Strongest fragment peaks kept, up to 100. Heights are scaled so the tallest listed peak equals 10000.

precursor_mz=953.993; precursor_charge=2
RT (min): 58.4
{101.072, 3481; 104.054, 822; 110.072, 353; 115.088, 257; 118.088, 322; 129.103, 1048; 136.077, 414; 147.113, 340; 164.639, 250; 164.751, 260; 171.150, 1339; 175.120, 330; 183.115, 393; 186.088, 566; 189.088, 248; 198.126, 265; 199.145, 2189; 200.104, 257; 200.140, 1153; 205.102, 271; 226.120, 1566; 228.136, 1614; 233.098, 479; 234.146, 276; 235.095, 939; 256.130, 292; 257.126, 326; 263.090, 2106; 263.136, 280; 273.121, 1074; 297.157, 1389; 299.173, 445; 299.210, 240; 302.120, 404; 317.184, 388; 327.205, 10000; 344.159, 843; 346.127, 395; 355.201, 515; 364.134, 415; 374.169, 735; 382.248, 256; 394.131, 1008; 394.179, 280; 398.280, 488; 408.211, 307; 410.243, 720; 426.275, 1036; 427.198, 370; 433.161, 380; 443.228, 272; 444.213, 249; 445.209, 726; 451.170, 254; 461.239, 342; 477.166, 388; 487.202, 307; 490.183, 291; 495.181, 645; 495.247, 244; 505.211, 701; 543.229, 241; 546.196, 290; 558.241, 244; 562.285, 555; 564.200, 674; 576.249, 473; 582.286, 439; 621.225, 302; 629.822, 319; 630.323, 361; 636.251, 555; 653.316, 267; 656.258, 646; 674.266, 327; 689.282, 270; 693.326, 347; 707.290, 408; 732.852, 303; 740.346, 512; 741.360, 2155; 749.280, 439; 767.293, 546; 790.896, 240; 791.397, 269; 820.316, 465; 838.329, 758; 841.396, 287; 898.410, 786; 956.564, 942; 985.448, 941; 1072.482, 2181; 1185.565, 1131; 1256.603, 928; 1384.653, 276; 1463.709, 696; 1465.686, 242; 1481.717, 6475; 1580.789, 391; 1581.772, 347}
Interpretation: VVQVPQALSSGTSASSSSSK (0.99)
Modifications: none | Share of listed intensity explained: 60% | Source protein: Uncharacterized protein (CAALFM_C105660CA, A0A1D8PDK7) | Observed mass: 1905.971 Da | Order not shown by the fragments: A14-S15
Identified fragments:
y1: 147.113
y2: 234.146
y4: 408.211
y5: 495.247
y7: 653.316
y8: 740.346
y9: 841.396
y10: 898.410
y11: 985.448
y12: 1072.482
y13: 1185.565
y14: 1256.603
y15: 1384.653
y16: 1481.717
y16²⁺: 741.360
y17: 1580.789
y17²⁺: 790.896
b2: 199.145
b3: 327.205
b4: 426.275
y1-H2O: 129.103
y16-H2O: 1463.709
y16-NH3²⁺: 732.852
a2: 171.150
a3: 299.210
a4: 398.280
internal-TS: 189.088
internal-PQ-CO: 198.126
internal-QA: 200.104
internal-VQ-CO: 200.140
internal-PQ: 226.120
internal-VQ: 228.136
internal-PQA: 297.157
internal-PQAL: 410.243
imm Q: 101.072
y17²⁺ 13C: 791.397

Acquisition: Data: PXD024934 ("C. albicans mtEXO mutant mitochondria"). The sample was obtained from Candida albicans. Sample conditions: material: isolated mitochondria; extract: FASP trypsin digest. Digest: trypsin. Instrument used: LTQ Orbitrap Elite. Fragmentation used: HCD.